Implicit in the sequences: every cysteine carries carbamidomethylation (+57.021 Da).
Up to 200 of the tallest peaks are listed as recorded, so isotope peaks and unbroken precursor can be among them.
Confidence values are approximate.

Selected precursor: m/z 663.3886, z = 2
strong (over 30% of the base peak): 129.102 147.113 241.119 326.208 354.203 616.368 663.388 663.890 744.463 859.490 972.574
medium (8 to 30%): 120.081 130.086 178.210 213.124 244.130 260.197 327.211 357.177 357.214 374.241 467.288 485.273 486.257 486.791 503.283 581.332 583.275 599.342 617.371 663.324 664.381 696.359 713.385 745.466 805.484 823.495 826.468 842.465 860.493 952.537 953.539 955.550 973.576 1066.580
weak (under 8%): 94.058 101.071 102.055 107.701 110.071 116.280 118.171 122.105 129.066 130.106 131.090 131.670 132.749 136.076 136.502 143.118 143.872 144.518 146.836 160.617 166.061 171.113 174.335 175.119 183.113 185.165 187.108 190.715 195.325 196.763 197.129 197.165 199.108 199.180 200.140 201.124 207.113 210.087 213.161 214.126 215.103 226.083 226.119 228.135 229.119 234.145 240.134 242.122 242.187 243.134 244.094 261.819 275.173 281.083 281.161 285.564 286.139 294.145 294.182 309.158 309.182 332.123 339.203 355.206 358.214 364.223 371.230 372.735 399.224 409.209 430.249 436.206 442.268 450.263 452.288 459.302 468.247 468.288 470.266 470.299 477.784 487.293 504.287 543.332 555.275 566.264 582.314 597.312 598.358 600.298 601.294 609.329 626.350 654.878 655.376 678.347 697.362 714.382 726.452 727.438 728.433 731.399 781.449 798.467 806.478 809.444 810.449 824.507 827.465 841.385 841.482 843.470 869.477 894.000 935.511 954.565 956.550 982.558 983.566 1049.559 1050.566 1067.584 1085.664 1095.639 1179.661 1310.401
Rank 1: [Acetyl]-ITPIKIQ[Deamidated]N[Deamidated]NLK
Estimated probability: 0.95
Mods: acetylation on the N-terminus, deamidation on Q7 and deamidation on N8; Molecular formula: C60H104N14O19; Calculated monoisotopic mass: 1324.7602 Da; Mass error: +1.8 ppm; Explained intensity: 57%; Backbone bonds with an ion: 6 of 10; Stretches of unproven order: I1-P3, I6-N8
Assignments:
y1: 147.113
y2: 260.197
y3: 374.241
y6: 731.399
y7: 859.490
y7(2+): 430.249
y8: 972.574
y8(2+): 486.791
b3: 354.203
b4: 467.288
b8: 952.537
b9: 1066.580
b10: 1179.661
y1-18: 129.102
y1-17: 130.086
y2-18: 242.187
y3-17: 357.214
y7-17: 842.465
y8-17: 955.550
b8-17: 935.511
b9-17: 1049.559
b10-18(2+): 581.332
a3: 326.208
parent-17(2+): 654.878
parent(2+): 663.388
int(TP-28): 171.113
int(TP): 199.108
int(NL-28): 200.140
int(NL): 228.135
int(IQ[Deamidated]): 243.134
int(KIQ[Deamidated]): 371.230
int(KIQ[Deamidated]N[Deamidated]): 486.257
y1-18 M+1: 130.106
y1-17 M+1: 131.090
a3 M+1: 327.211
b3 M+1: 355.206
y3-17 M+1: 358.214
b4 M+1: 468.288
y8(2+) M+1: 487.293
parent-17(2+) M+1: 655.376
parent(2+) M+1: 663.890
parent(2+) M+2: 664.381
y7-17 M+1: 843.470
y7 M+1: 860.493
b8 M+1: 953.539
y8-17 M+1: 956.550
y8 M+1: 973.576
b9-17 M+1: 1050.566
b9 M+1: 1067.584

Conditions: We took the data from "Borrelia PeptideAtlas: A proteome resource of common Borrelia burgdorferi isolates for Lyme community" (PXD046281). Species sampled: Borreliella burgdorferi. Recorded for this sample: run type: fraction series; strain: B31-5A4; extract: total proteome, high pH reversed-phase fractionation; fraction: fraction 9.